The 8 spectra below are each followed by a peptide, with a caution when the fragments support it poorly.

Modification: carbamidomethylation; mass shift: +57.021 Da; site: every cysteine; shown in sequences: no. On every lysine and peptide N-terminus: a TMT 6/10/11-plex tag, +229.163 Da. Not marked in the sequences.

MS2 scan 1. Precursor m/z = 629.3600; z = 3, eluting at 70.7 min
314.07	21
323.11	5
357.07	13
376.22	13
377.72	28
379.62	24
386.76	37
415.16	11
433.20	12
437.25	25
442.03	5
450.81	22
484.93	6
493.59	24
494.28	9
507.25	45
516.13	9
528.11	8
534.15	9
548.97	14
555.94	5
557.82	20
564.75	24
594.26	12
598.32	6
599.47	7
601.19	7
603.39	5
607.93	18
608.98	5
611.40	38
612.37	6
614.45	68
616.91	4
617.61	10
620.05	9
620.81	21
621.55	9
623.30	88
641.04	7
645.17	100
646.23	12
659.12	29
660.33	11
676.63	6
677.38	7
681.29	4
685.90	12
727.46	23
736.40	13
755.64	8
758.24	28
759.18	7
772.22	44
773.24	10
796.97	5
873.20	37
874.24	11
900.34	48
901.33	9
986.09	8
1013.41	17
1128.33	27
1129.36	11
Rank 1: VNDTIQIDLET[Dehydrated]GK, 60%; else VNDTIQIDLE[Dehydrated]TGK, 30%
Positional isomers that this scan does not fully resolve.
Taxon: Mus musculus
Fragment annotation (best match): 323.11 -> y4++; 376.22 -> y1+; 379.62 -> y5++; 386.76 -> b5++; 415.16 -> a2+ or y2-H2O+; 433.20 -> y2+; 437.25 -> y6++; 450.81 -> b6++; 493.59 -> y7++; 507.25 -> b7++; 516.13 -> y3+; 557.82 -> y8++; 564.75 -> b8++; 614.45 -> y9++; 623.30 -> precursor-H2O+++; 645.17 -> y4+; 646.23 -> y4+ isotope; 659.12 -> b4+; 676.63 -> b10-H2O++; 685.90 -> b10++; 727.46 -> b11++; 755.64 -> b12++; 758.24 -> y5+; 759.18 -> y5+ isotope; 772.22 -> b5+; 773.24 -> b5+ isotope; 873.20 -> y6+; 874.24 -> y6+ isotope; 900.34 -> b6+; 901.33 -> b6+ isotope; 1013.41 -> b7+; 1128.33 -> b8+; 1129.36 -> b8+ isotope

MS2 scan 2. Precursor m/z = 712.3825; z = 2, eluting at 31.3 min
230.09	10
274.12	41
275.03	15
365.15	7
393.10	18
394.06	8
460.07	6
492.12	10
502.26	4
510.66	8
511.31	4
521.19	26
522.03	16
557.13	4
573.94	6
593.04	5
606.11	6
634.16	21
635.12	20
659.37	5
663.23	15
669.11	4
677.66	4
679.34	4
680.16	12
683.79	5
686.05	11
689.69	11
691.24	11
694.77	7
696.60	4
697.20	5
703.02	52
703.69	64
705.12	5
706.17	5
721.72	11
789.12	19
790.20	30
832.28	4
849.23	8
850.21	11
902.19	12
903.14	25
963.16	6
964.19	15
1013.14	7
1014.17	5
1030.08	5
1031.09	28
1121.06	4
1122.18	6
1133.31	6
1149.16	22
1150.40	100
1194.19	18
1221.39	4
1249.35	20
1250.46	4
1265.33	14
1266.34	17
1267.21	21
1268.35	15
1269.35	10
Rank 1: YQISQNGEVR picked at isotope +1, 85%; else YQISQN[Deamidated]GEVR, 10%
The extra dalton could be deamidation or an isotope peak.
Bonds covered: 6 of 9; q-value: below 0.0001; Taxon: Mus musculus; Stretches of unproven order: S4-Q5, G7-E8, V9-R10
Fragment annotation (best match): 274.12 -> y2+; 365.15 -> a1+; 393.10 -> b1+; 460.07 -> y4+; 521.19 -> b2+; 557.13 -> y5-NH3+; 573.94 -> y5+; 606.11 -> a3+; 634.16 -> b3+; 703.02 -> precursor-H2O++; 703.69 -> precursor-NH3++; 789.12 -> y7+; 832.28 -> b5-NH3+; 849.23 -> b5+; 902.19 -> y8+; 963.16 -> b6+; 1149.16 -> b8+

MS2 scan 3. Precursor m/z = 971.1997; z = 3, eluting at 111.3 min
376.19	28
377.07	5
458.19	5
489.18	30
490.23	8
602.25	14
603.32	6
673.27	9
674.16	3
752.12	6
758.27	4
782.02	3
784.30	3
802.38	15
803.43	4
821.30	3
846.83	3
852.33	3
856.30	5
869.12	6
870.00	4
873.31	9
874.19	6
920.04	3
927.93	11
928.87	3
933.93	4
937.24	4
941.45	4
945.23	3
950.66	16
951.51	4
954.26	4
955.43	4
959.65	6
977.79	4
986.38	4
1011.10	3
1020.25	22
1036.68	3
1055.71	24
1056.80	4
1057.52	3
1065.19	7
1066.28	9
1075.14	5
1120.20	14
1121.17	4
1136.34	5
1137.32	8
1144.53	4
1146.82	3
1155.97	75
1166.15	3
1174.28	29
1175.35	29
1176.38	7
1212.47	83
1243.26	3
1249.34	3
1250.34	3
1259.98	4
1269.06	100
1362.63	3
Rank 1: N[Deamidated]AIDDGCVVPGAGAVEVALAEALIK, 75%; else anything else, 25%
Fragment annotation: 376.19 -> y1+; 377.07 -> y1+ isotope; 489.18 -> y2+; 490.23 -> y2+ isotope; 602.25 -> y3+; 603.32 -> y3+ isotope; 673.27 -> y4+; 674.16 -> y4+ isotope; 784.30 -> y5-H2O+; 802.38 -> y5+; 803.43 -> y5+ isotope; 873.31 -> y6+; 874.19 -> y6+ isotope; 927.93 -> b17++; 986.38 -> y7+; 1020.25 -> b19++; 1055.71 -> b20++; 1057.52 -> y8+; 1120.20 -> b21++; 1155.97 -> b22++; 1174.28 -> b9+; 1212.47 -> b23++; 1269.06 -> b24++

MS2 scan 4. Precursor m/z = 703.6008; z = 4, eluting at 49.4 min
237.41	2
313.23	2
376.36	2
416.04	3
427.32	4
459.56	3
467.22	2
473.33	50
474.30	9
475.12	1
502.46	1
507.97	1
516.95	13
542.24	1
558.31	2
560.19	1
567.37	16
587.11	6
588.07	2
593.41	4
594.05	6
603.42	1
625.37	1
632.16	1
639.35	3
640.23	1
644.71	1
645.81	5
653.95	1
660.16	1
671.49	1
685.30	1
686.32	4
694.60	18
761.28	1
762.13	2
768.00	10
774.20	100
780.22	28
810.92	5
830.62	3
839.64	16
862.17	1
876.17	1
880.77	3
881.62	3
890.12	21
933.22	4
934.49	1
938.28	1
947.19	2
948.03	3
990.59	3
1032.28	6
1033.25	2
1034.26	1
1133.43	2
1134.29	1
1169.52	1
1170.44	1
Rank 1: SDAEEDGVTGSQDEEDSKPK picked at isotope +1, 99%
Bonds covered: 7 of 19; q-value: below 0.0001; Taxon: Mus musculus; Stretches of unproven order: S1-G7, Q12-K18
Fragment annotation: 376.36 -> y1+; 473.33 -> y2+; 474.30 -> y2+ isotope; 516.95 -> y5++ or b8++; 567.37 -> b9++; 639.35 -> b11++; 810.92 -> y10++; 839.64 -> y11++; 890.12 -> y12++ or b15++; 933.22 -> b7+; 1032.28 -> b8+; 1033.25 -> b8+ isotope; 1133.43 -> b9+; 1134.29 -> b9+ isotope

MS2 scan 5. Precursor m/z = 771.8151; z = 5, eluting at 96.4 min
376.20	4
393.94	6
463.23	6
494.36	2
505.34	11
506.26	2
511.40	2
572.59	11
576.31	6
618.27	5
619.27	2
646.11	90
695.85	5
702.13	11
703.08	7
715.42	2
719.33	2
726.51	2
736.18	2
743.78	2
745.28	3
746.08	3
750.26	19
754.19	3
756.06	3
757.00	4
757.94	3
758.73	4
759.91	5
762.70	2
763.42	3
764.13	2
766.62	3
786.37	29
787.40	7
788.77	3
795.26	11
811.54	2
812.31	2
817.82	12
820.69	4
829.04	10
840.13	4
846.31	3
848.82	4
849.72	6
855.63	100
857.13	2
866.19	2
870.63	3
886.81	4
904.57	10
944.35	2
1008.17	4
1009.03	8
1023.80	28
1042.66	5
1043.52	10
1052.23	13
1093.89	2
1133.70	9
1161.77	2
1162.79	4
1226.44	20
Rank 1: YYAVNFPMRDGIDDESYGQIFKPIISK picked at isotope +1, 98%
Bonds covered: 10 of 26; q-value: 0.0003; Taxon: Mus musculus; Stretches of unproven order: Y1-I12, D13-S16, G18-Q19, P23-I24
Fragment annotation: 376.20 -> y1+; 463.23 -> y2+; 572.59 -> y6++; 576.31 -> y3+; 646.11 -> y7++; 786.37 -> y5+; 787.40 -> y5+ isotope; 795.26 -> y10++; 829.04 -> b12++; 855.63 -> b20+++; 1023.80 -> b22+++; 1052.23 -> b16++; 1133.70 -> b17++; 1226.44 -> b19++

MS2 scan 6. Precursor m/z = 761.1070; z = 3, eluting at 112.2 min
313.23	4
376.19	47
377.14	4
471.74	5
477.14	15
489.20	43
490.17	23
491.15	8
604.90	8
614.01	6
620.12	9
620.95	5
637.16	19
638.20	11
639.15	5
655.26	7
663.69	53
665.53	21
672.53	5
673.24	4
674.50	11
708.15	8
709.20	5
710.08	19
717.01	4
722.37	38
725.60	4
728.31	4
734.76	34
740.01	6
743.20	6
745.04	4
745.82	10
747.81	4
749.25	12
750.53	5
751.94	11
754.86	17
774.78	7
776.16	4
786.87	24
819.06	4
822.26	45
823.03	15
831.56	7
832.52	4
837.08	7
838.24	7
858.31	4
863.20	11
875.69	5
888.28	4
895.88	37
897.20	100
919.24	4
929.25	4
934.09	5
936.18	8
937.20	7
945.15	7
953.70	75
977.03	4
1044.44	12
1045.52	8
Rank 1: VQVVSSLQSSVVEAFNK picked at isotope +2, 85%; else anything else, 15%
Bonds covered: 7 of 16; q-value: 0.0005; Stretches of unproven order: V1-V4, S5-V11
Fragment annotation: 376.19 -> y1+; 377.14 -> y1+ isotope; 620.12 -> y3-NH3+; 637.16 -> y3+; 655.26 -> b4+; 708.15 -> y4+; 722.37 -> b12++; 786.87 -> b13++; 822.26 -> b14++; 895.88 -> b15++; 936.18 -> y6+

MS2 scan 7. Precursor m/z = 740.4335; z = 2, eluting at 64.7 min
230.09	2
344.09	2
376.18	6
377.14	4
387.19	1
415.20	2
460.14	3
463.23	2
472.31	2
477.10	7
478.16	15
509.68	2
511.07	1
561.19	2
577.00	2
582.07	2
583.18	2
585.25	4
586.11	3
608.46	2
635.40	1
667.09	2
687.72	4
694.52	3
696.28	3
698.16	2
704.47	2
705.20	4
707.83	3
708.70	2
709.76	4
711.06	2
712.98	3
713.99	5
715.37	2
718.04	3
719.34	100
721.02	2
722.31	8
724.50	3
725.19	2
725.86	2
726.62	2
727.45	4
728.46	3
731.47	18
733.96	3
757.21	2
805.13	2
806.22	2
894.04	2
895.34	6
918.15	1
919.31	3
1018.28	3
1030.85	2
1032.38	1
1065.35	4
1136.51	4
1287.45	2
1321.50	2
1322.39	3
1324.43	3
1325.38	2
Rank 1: NAIRM[Oxidation]SWK, 15%; else NAGLGYLVSTVR picked at isotope +1, 10%; else anything else, 75%
Another sequence also explains some of the peaks.
Fragment annotation (best match): 344.09 -> b1+; 376.18 -> y1+; 415.20 -> b2+; 731.47 -> precursor-H2O++; 1136.51 -> y7+

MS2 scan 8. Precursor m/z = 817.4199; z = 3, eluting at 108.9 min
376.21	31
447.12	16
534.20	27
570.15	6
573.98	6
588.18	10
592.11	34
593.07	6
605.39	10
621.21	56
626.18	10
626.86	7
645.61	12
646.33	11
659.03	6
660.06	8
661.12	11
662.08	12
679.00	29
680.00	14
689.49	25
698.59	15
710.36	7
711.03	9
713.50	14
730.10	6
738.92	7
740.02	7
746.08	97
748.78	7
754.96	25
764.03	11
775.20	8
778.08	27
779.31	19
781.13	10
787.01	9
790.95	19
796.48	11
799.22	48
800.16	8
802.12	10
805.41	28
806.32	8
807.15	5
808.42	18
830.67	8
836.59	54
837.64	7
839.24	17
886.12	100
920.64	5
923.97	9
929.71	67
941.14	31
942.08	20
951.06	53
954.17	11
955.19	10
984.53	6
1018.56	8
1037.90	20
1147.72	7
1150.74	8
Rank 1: YYLAVDPVTGSLYVSDTNSR picked at isotope +1, 90%
Bonds covered: 8 of 19; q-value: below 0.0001; Taxon: Mus musculus; Stretches of unproven order: Y1-V5, P7-S11, D16-T17, N18-R20
Fragment annotation: 376.21 -> y3+; 573.98 -> y5-H2O+; 592.11 -> y5+; 593.07 -> y5+ isotope; 645.61 -> b10-H2O++; 661.12 -> y6-H2O+; 662.08 -> y6-NH3+; 679.00 -> y6+; 680.00 -> y6+ isotope; 698.59 -> b11++; 754.96 -> b12++; 778.08 -> y7+; 836.59 -> b13++; 839.24 -> b5+; 886.12 -> b14++; 929.71 -> b15++; 941.14 -> y8+; 942.08 -> y8+ isotope; 954.17 -> b6+

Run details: Source species: Mus musculus. Protease used: trypsin. Fragmented by CID. Fragment m/z values are accurate only to about 0.5.